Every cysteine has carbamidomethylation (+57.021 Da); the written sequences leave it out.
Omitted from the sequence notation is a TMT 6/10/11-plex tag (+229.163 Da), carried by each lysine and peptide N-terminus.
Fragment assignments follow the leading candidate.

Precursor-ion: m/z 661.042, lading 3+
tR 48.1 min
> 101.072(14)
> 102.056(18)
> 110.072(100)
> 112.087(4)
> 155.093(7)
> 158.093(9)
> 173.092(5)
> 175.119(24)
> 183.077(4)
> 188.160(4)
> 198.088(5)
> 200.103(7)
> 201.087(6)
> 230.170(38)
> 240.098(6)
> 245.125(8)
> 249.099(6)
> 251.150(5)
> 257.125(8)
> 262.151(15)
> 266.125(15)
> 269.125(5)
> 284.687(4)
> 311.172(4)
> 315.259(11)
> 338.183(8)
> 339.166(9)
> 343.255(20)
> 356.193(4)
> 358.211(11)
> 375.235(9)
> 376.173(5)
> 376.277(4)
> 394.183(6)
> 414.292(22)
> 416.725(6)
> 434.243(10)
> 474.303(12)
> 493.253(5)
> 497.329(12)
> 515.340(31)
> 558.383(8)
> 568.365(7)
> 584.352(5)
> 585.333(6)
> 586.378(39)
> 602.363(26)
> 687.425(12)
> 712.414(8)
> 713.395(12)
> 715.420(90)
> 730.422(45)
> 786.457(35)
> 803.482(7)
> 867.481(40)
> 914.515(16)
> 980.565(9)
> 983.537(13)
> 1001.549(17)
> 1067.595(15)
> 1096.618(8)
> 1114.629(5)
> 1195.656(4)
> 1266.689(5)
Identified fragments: y1 = 175.12 | y2 = 262.15 | y3 = 375.24 | y4 = 474.30 | y5 = 602.36 | y6 = 730.42 | y7 = 867.48 | y7++ = 434.24 | y8 = 980.57 | y9 = 1067.60 | y10 = 1195.66 | y11 = 1266.69 | b1 = 343.26 | b2 = 414.29 | b3 = 515.34 | b4 = 586.38 | b5 = 715.42 | b6 = 786.46 | b7 = 914.52 | b8 = 1001.55 | b9 = 1114.63 | y1-NH3 = 158.09 | y2-NH3 = 245.13 | y3-NH3 = 358.21 | y5-H2O = 584.35 | y5-NH3 = 585.33 | y6-H2O = 712.41 | y6-NH3 = 713.40 | b3-H2O = 497.33 | b4-H2O = 568.37 | b8-H2O = 983.54 | b9-H2O = 1096.62 | a1 = 315.26 | a4 = 558.38 | a5 = 687.43 | internal AT = 173.09 | internal AE-H2O = 183.08 | internal AQ = 200.10 | internal AE = 201.09 | internal LH = 251.15 | internal QQ = 257.13 | internal HQ = 266.13 | internal SLH = 338.18 | internal QQV = 356.19 | internal HQQ = 394.18 | internal HQQV = 493.25 | Q immonium = 101.07 | E immonium = 102.06 | H immonium = 110.07 | R-NH3 immonium = 112.09 | tag ion = 230.17
Peptide matches:
- LATAEAQSLHQQVLSR, 99%
Modified residues: only the fixed ones | Molecular formula: C82[13C]4H146N25[15N]O27 | Protein: Xin actin-binding repeat-containing protein 1 (Xirp1, O70373) | Protein positions: 1064-1079 | Species: Mus musculus | Observed mass: 1980.104 Da | Stretches of unproven order: none

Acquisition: Material from Mus musculus was analysed. Sample conditions: material: skeletal muscle. Protease: trypsin. Acquisition was done on Q Exactive HF.